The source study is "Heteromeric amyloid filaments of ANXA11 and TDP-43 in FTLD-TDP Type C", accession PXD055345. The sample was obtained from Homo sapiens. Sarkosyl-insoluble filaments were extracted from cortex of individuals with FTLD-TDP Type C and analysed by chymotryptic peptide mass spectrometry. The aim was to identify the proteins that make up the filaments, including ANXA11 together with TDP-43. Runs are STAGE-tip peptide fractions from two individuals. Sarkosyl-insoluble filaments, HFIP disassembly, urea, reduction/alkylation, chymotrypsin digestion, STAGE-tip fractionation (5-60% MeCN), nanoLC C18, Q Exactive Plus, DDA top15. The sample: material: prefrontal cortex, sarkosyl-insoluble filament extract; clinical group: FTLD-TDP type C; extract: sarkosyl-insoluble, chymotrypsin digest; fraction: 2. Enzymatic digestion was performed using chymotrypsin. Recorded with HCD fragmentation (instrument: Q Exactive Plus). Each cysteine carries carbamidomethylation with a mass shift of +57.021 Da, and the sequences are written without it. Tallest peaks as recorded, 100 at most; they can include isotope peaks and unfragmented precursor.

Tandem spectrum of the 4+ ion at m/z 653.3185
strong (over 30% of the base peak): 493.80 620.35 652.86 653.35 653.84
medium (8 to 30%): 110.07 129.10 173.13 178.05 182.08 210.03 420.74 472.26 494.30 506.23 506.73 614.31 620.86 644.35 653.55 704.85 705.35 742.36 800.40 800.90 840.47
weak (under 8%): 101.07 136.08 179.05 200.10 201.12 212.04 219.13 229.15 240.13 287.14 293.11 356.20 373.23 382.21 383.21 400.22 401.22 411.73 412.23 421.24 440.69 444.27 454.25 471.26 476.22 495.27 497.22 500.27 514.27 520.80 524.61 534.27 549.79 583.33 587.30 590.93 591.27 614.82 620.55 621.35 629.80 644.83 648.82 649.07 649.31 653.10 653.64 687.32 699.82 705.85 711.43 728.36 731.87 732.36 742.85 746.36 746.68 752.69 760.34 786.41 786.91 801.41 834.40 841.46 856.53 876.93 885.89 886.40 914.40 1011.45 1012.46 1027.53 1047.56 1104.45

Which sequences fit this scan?
RLQGQKEPGDQGPAHPPGADMSHSL, very high

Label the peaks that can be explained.
110.07,imm H
506.23,y10(2+)
800.40,b15(2+)
420.74,b7(2+)
800.90,b15(2+) isotope
840.47,b7
506.73,y10(2+) isotope
1011.45,y10
411.73,b7-18(2+)
583.33,b5
914.40,y9
711.43,b6
760.34,y7
497.22,y10-18(2+)
649.31,parent-17(4+) isotope
591.27,y18(3+) isotope
648.82,parent-18(4+)
841.46,b7 isotope
731.87,b14(2+)
590.93,y18(3+)
886.40,y18(2+) isotope
421.24,b7(2+) isotope
885.89,y18(2+)
649.07,parent-17(4+)
801.41,b15(2+) 2nd isotope
219.13,y2
412.23,b7-18(2+) isotope
101.07,imm Q
356.20,y3
201.12,y2-18
687.32,y14(2+)

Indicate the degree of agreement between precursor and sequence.
Error +1.7 ppm vs. calculated m/z 653.3174.

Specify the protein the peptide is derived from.
Small ribosomal subunit protein uS2m (MRPS2, Q9Y399), residues 272 to 296.